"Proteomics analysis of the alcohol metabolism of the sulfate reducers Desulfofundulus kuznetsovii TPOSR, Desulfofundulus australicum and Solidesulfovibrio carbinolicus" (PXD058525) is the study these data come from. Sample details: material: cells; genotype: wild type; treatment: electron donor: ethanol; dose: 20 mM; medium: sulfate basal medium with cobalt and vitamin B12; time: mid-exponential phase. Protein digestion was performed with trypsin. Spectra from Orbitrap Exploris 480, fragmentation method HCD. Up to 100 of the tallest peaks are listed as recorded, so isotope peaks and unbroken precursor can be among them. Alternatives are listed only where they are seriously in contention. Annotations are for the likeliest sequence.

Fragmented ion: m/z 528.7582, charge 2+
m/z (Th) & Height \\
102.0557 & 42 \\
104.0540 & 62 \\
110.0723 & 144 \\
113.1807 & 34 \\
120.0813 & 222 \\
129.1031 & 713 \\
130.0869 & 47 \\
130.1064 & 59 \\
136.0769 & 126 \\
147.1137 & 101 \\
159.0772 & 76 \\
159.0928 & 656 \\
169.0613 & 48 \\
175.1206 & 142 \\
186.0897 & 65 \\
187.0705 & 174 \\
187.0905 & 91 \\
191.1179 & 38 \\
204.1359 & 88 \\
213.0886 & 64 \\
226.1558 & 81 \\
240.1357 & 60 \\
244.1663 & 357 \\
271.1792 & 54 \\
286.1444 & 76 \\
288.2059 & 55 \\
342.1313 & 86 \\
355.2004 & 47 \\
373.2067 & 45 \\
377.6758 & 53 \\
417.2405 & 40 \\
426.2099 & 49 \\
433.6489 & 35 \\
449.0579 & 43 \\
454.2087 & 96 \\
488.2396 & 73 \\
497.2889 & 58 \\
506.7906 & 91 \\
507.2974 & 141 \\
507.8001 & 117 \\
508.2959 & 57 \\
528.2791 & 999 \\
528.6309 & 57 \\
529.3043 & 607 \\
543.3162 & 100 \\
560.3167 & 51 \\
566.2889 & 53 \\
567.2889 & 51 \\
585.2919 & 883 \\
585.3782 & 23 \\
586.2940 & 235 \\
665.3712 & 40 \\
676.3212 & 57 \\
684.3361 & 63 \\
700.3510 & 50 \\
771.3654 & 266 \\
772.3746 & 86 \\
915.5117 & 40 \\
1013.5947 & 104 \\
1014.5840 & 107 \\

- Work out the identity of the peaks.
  {"147.11": "y1", "244.17": "y2", "373.21": "y3", "488.24": "y4", "585.29": "y5", "771.37": "y6", "187.07": "b2", "286.14": "b3", "129.10": "y1-H2O", "130.09": "y1-NH3", "226.16": "y2-H2O", "355.20": "y3-H2O", "377.68": "y6-NH3++", "169.06": "b2-H2O", "454.21": "b4-H2O", "102.06": "a1", "159.08": "a2", "213.09": "internal PD", "342.13": "internal PDE", "159.09": "immonium W", "130.11": "y1-H2O isotope", "586.29": "y5 isotope", "772.37": "y6 isotope"}

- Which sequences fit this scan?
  {"EGVWPDEPK": "99%"}

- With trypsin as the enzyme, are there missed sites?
  None.

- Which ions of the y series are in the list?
  y1, y2, y3, y4, y5 and y6.